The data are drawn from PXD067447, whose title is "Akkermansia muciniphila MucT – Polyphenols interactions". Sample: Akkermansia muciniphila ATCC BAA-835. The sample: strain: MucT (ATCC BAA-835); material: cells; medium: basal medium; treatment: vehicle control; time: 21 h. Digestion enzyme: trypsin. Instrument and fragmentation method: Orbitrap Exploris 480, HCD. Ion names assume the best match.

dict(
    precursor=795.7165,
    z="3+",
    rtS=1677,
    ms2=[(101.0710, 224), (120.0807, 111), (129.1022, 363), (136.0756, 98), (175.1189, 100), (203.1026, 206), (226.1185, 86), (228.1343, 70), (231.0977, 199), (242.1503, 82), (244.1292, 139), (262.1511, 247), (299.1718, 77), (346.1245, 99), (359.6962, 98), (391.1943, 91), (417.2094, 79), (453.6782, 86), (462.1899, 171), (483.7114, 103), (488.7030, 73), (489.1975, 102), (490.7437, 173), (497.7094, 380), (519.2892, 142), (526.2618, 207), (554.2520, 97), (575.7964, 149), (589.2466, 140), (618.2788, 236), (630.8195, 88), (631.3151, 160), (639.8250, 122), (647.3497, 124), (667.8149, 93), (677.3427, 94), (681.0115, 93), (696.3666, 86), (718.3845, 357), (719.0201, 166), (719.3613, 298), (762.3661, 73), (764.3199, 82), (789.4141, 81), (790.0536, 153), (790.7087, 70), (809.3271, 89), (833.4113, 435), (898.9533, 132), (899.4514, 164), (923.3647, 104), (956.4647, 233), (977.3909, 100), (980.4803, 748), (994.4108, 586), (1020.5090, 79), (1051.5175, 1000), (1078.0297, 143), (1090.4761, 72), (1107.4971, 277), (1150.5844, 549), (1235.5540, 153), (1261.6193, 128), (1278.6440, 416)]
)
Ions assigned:
- y(1) +R, 175.1189
- y(2) +S, 262.1511
- y(3) +E, 391.1943
- y(4) +K, 519.2892
- y(5) +Q, 647.3497
- y(6) +A, 718.3845
- y(6)²⁺, 359.6962
- y(7) +D, 833.4113
- y(7)²⁺, 417.2094
- y(8) +F, 980.4803
- y(8)²⁺, 490.7437
- y(9) +A, 1051.5175
- y(9)²⁺, 526.2618
- y(10) +V, 1150.5844
- y(10)²⁺, 575.7964
- y(11) +Q, 1278.6440
- y(11)²⁺, 639.8250
- y(12)²⁺ +I, 696.3666
- y(16)²⁺, 898.9533
- y(17)²⁺ +D, 956.4647
- y(18)²⁺ +K, 1020.5090
- y(19)²⁺ +D, 1078.0297
- y(19)³⁺, 719.0201
- b(2) +TE, 231.0977
- b(3) +D, 346.1245
- b(5) +KD, 589.2466
- b(7) +GY, 809.3271
- b(8)²⁺ +N, 462.1899
- b(9) +A, 994.4108
- b(9)²⁺, 497.7094
- b(10) +I, 1107.4971
- b(10)²⁺, 554.2520
- b(11) +Q, 1235.5540
- b(11)²⁺, 618.2788
- b(12)²⁺ +V, 667.8149
- y(11)-NH3, 1261.6193
- y(11)-H2O²⁺, 630.8195
- y(11)-NH3²⁺, 631.3151
- b(8)-NH3²⁺, 453.6782
- b(9)-NH3, 977.3909
- b(9)-H2O²⁺, 488.7030
- b(9)-NH3²⁺, 489.1975
- b(10)-NH3, 1090.4761
- a(2), 203.1026
- int(QV), 228.1343
- int(IQ), 242.1503
- int(DK), 244.1292
- int(NAI), 299.1718
- immonium Q, 101.0710
- immonium F, 120.0807
- immonium Y, 136.0756
- y(19)³⁺+i, 719.3613
- y(16)²⁺+i, 899.4514
What it could be: {"TEDKDGYNAIQVAFDAQKESR": 0.99}
Formula: C101H157N29O38
Calculated mass: 2384.1244 Da
Precursor error: +1.4 ppm
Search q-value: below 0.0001
Protein: Large ribosomal subunit protein uL3 (rplC, B2UMU0)